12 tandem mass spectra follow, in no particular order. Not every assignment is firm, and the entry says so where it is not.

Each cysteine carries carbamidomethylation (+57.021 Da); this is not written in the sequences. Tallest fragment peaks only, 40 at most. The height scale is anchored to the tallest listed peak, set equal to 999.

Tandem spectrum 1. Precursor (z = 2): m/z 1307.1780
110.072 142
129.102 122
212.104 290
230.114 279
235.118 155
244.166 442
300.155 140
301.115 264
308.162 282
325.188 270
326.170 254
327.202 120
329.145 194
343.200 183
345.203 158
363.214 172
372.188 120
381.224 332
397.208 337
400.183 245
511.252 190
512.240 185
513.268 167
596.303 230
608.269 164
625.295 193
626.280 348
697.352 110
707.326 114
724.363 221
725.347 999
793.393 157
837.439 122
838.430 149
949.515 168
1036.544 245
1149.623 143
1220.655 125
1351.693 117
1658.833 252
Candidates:
1. QTIADNVLVGSYMALSNQGGLVHPK picked at isotope +1 - high, 90%
PTMs: none
Protein: Eukaryotic translation initiation factor 6 (tif-6, Q7S2W6)
Species: Neurospora crassa
Neutral mass: 2612.341 Da (M+1 peak)
Peak identities:
b7-NH3: 725.347
y2: 244.166
b6-NH3: 626.280
b4-NH3: 397.208
y3: 381.224
b2-H2O: 212.104
b2: 230.114
b3-H2O: 325.188
int ADN: 301.115
b3-NH3: 326.170
y16: 1658.833
y10: 1036.544
int ADNV: 400.183
b7-H2O: 724.363
int DNV: 329.145
b6-H2O: 625.295
b5-H2O: 511.252
b5-NH3: 512.240
b3: 343.200
y3-H2O: 363.214
y9: 949.515
int HP: 235.118
b8-NH3: 838.430
y11: 1149.623
immonium H: 110.072
int IAD: 300.155
y12: 1220.655
b8-H2O: 837.439
y1-H2O: 129.102
int NVL: 327.202
y13: 1351.693

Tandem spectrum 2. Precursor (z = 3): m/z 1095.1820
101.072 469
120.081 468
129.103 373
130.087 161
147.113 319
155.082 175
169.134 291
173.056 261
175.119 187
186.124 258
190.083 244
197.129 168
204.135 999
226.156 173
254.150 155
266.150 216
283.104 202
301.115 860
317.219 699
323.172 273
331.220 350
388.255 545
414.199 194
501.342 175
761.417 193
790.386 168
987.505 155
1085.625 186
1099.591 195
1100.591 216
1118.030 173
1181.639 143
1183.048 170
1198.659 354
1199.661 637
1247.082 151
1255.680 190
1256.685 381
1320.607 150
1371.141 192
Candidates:
1. DGQLQTFEEFGGTVLANACGPCIGQWDRR picked at isotope +1 - high, 90%
PTMs: only the fixed ones
Protein: Aconitate hydratase, mitochondrial (tca-3, Q7S4W0)
Species: Neurospora crassa
Neutral mass: 3282.524 Da (M+1 peak)
Peak identities:
b3: 301.115
immonium Q: 101.072
immonium F: 120.081
y2: 331.220
b2: 173.056
b3-H2O: 283.104
b4: 414.199
y24²⁺: 1371.141
y1: 175.119
y20²⁺: 1118.030
y22²⁺: 1247.082
y23²⁺: 1320.607

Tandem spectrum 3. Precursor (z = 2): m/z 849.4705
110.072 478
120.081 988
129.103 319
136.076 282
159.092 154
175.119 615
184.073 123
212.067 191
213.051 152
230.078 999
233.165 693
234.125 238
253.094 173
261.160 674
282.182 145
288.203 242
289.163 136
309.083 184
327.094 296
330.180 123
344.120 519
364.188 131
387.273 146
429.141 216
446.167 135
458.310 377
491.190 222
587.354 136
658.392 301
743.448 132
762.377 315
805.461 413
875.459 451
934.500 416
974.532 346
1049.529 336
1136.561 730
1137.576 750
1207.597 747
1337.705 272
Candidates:
1. FLVSLYVLSKEEGGR picked at isotope +1 - very high, 99%
PTMs: none
Protein: Elongation factor Tu (NCU03737, Q1K7X3)
Species: Neurospora crassa
Neutral mass: 1696.926 Da (M+1 peak)
Peak identities:
immonium F: 120.081
y10: 1137.576
a2: 233.165
b2: 261.160
y1: 175.119
y8: 875.459
y9: 974.532
y7: 762.377
immonium Y: 136.076
y12: 1337.705
y3: 289.163
int SLY: 364.188

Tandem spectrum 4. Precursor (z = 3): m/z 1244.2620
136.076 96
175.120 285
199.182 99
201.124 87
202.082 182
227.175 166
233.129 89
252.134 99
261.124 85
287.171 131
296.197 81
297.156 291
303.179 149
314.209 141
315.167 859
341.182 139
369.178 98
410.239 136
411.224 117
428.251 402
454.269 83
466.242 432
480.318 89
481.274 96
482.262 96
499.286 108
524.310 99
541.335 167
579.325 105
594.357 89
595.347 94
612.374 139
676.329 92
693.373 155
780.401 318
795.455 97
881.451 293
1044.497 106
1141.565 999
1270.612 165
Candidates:
1. NSLLLAPMPTASTSQILGNN(deam)ECFEPYTSNIYQR - very low, 35%
2. NSLLLAPMPTASTSQILGN(deam)NECFEPYTSNIYQR - very low, 25%
3. NSLLLAPMPTASTSQILGNNECFEPYTSNIYQR picked at isotope +1 - very low, 20%
4. NSLLLAPMPTASTSQ(deam)ILGNNECFEPYTSNIYQR - very low, 5%
Protein: Ribonucleoside-diphosphate reductase large chain (rnr-1, Q9UW15)
Species: Neurospora crassa
Neutral mass: 3729.764 Da
Peak identities (first sequence):
y9: 1141.565
b3: 315.167
y3: 466.242
b4: 428.251
y6: 780.401
y7: 881.451
b3-H2O: 297.156
y1: 175.120
b2: 202.082
b5: 541.335
int LL: 227.175
y10: 1270.612
y5: 693.373
y2: 303.179
int SLL: 314.209
b6: 612.374
b4-H2O: 410.239
a3: 287.171
b4-NH3: 411.224
y4: 579.325
b5-NH3: 524.310
int LL-CO: 199.182
immonium Y: 136.076
b6-NH3: 595.347
int PYTSNI: 676.329
b6-H2O: 594.357
int PY-CO: 233.129
int SL: 201.124
int PY: 261.124
int SLL-H2O: 296.197

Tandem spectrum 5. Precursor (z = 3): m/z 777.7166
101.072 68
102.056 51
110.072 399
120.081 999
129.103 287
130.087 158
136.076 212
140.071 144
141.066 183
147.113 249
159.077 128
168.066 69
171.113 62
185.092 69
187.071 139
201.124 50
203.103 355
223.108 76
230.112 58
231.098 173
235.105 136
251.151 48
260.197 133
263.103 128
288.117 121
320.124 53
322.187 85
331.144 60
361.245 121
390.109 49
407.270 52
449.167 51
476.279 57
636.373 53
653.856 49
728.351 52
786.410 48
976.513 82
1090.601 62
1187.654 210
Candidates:
1. ADFDNCVAIHPTSAEELVTLK picked at isotope +1 - high, 85%
PTMs: only the fixed ones
Protein: Glutathione reductase (gtr-1, Q873E8)
Species: Neurospora crassa
Neutral mass: 2330.128 Da (M+1 peak)
Peak identities:
immonium F: 120.081
immonium H: 110.072
y1-H2O: 129.103
y1: 147.113
y11: 1187.654
y1-NH3: 130.087
b2: 187.071
y2: 260.197
int DF: 263.103
a2: 159.077
int SAE: 288.117
y3: 361.245
int AIH: 322.187
int VA: 171.113
y10: 1090.601
int CVA: 331.144
b4: 449.167
immonium E: 102.056
int VT: 201.124
int DNC: 390.109
y12-H2O²⁺: 653.856
int IH: 251.151

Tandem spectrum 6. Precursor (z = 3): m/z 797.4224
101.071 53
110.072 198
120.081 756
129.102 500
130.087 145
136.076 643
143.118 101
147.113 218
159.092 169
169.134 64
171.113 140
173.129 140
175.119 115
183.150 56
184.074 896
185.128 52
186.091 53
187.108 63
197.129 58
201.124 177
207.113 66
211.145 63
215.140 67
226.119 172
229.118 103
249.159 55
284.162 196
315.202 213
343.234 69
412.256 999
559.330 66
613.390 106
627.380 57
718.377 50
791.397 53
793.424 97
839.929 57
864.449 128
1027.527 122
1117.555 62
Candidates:
1. GLSISM(ox)LSSGVSLLYASFFPPAK picked at isotope +2 - high, 90%
PTMs: oxidation on M6
Protein: Ubiquitin-activating enzyme E1 1 (NCU04370, Q7RWR0)
Species: Neurospora crassa
Neutral mass: 2389.245 Da (M+2 peak)
Peak identities:
y4: 412.256
immonium F: 120.081
immonium Y: 136.076
y1-H2O: 129.102
y1: 147.113
y3: 315.202
y2-NH3: 201.124
y1-NH3: 130.087
b2: 171.113
y9: 1027.527
a2: 143.118
y7: 793.424
y5: 559.330
int VS: 187.108
b12-H2O: 1117.555
b7: 718.377

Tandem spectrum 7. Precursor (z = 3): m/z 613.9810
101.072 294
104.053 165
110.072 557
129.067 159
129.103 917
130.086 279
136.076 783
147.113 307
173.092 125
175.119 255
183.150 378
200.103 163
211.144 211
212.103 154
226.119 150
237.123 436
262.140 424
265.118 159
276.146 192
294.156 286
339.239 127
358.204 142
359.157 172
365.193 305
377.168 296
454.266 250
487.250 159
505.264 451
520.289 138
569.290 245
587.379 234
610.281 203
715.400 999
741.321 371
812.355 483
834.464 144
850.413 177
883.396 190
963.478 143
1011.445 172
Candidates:
1. GVHAMGGMAAQIPIKDDK picked at isotope +1 - very high, 99%
PTMs: none
Protein: Malate synthase, glyoxysomal (acu-9, P28345)
Species: Neurospora crassa
Neutral mass: 1838.921 Da (M+1 peak)
Peak identities:
y6: 715.400
a2: 129.103
immonium H: 110.072
b9: 812.355
y4: 505.264
y2: 262.140
int IP-CO: 183.150
b8: 741.321
y1: 147.113
b4: 365.193
y3: 377.168
immonium Q: 101.072
b3: 294.156
y1-NH3: 130.086
int PIKD: 454.266
int PIKDD: 569.290
int IP: 211.144
b7: 610.281
b3-H2O: 276.146
b10: 883.396
y3-H2O: 359.157
b11: 1011.445
immonium M: 104.053
int AQ: 200.103
y4-H2O: 487.250
y6²⁺: 358.204
int PIK: 339.239

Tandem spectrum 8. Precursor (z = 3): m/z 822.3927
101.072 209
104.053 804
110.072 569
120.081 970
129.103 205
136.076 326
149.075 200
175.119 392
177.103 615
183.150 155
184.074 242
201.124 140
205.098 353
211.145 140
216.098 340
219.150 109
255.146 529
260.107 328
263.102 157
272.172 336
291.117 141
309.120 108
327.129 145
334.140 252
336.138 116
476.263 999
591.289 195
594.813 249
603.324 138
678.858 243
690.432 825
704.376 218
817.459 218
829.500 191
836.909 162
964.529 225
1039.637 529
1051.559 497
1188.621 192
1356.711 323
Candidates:
1. GFMQSQLSNDPAHSFLLDGFPR picked at isotope +1 - moderate, 80%
2. GFMQ(deam)SQLSNDPAHSFLLDGFPR - very low, 10%
3. GFMQSQ(deam)LSNDPAHSFLLDGFPR - very low, 10%
Protein: GTP:AMP phosphotransferase, mitochondrial (ADK2, Q7SGV3)
Species: Neurospora crassa
Neutral mass: 2464.156 Da (M+1 peak)
Peak identities (first sequence):
y4: 476.263
immonium F: 120.081
immonium M: 104.053
a2: 177.103
immonium H: 110.072
y2-NH3: 255.146
y9: 1051.559
y1: 175.119
b2: 205.098
int QS: 216.098
y2: 272.172
int MQ: 260.107
y12: 1356.711
y10²⁺: 594.813
y12²⁺: 678.858
y8: 964.529
y7: 817.459
y6: 704.376
immonium Q: 101.072
y5: 591.289
y10: 1188.621
y15²⁺: 836.909
int NDP: 327.129
int LS: 201.124
b3: 336.138

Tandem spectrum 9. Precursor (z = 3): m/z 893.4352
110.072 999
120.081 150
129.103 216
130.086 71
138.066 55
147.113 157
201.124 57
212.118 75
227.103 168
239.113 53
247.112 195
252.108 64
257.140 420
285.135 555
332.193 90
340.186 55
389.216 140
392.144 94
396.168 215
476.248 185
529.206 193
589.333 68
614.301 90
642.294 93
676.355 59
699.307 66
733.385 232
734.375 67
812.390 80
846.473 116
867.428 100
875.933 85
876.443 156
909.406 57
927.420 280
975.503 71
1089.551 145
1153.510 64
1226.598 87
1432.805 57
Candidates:
1. HFEDLGLDPEIANHNEIGSLSGGQK picked at isotope +1 - high, 95%
PTMs: none
Protein: Elongation factor 3 (NCU09903, Q7S0E4)
Species: Neurospora crassa
Neutral mass: 2677.284 Da (M+1 peak)
Peak identities:
immonium H: 110.072
b2: 285.135
a2: 257.140
b8: 927.420
y8: 733.385
y1-H2O: 129.103
b3-H2O: 396.168
b4: 529.206
y5: 476.248
int PE: 227.103
y1: 147.113
immonium F: 120.081
y11: 1089.551
y4: 389.216
y9: 846.473
y17-NH3²⁺: 867.428
int FED: 392.144
b5: 642.294
y3: 332.193
y12: 1226.598
y17²⁺: 875.933
b7: 812.390
y1-NH3: 130.086
y10: 975.503
y6: 589.333
b6: 699.307
int NH: 252.108
b10: 1153.510
y7: 676.355
int SL: 201.124
b8-H2O: 909.406
int PEI: 340.186

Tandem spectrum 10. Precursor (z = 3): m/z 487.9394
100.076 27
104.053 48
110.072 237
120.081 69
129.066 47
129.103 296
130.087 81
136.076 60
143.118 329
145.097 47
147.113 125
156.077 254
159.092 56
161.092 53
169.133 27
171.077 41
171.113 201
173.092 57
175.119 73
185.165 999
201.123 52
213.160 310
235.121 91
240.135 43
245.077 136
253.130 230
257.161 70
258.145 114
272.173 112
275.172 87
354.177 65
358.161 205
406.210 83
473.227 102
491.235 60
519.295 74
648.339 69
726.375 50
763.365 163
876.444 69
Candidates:
1. VIVATSSSLIHTPH - high, 90%
PTMs: none
Protein: 5-methyltetrahydropteroyltriglutamate--homocysteine S-methyltransferase (met-8, Q1K5P6)
Species: Neurospora crassa
Neutral mass: 1460.796 Da
Peak identities:
a2: 185.165
int VA-CO: 143.118
b2: 213.160
y1: 156.077
immonium H: 110.072
y2: 253.130
int VA: 171.113
y4-H2O: 473.227
y2-H2O: 235.121
y3: 354.177
y4: 491.235
int AT: 173.092
int SL: 201.123
int AT-CO: 145.097

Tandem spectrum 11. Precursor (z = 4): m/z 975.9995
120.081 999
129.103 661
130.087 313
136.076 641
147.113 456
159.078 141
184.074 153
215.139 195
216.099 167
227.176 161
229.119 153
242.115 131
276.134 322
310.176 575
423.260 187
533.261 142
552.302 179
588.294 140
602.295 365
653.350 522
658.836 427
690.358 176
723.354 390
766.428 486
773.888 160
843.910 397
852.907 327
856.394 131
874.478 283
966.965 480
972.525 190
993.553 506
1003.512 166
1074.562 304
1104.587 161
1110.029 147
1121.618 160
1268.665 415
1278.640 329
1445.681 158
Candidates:
1. KFAEENHLSFIETSALDATNVELAFQNILTEIYK picked at isotope +2 - high, 95%
PTMs: none
Protein: GTP-binding protein ypt3 (NCU01523, F5H8U4)
Species: Neurospora crassa
Neutral mass: 3899.969 Da (M+2 peak)
Peak identities:
immonium F: 120.081
y1-H2O: 129.103
immonium Y: 136.076
y2: 310.176
y5: 653.350
y8: 993.553
y6: 766.428
b17²⁺: 966.965
y1: 147.113
b11²⁺: 658.836
y10: 1268.665
b15-H2O²⁺: 843.910
b12²⁺: 723.354
b10²⁺: 602.295
b15²⁺: 852.907
int FQ: 276.134
y1-NH3: 130.087
int LT: 215.139
y3: 423.260
y4: 552.302
int TN: 216.099
int IL: 227.176
y9-NH3: 1104.587
y9: 1121.618
b13²⁺: 773.888
b12: 1445.681
int LD: 229.119
b20²⁺: 1110.029
int SA: 159.078
b7: 856.394

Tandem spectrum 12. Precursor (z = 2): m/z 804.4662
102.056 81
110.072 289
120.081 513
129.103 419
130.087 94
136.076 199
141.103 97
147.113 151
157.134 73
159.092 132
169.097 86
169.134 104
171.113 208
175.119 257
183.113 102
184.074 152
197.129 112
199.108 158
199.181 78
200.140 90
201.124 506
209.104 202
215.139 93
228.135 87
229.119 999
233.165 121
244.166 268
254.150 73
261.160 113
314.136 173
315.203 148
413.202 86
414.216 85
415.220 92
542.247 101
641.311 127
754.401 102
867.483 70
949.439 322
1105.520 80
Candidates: unidentified
Neutral mass: 1606.918 Da

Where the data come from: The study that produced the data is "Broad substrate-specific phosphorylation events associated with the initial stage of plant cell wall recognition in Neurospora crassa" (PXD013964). The sample comes from Neurospora crassa. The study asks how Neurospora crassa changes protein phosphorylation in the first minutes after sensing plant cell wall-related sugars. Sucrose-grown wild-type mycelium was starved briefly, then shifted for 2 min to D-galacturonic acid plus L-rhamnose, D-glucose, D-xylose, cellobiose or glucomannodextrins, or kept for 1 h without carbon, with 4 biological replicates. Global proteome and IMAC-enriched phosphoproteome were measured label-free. Experimental condition: strain: FGSC 2489; genotype: wild type; medium: Vogel's salts, pre-grown on 2% sucrose; treatment: D-galacturonic acid + L-rhamnose; dose: 1 mM each; time: 2 minute. The protease here was trypsin. MS used: Q Exactive.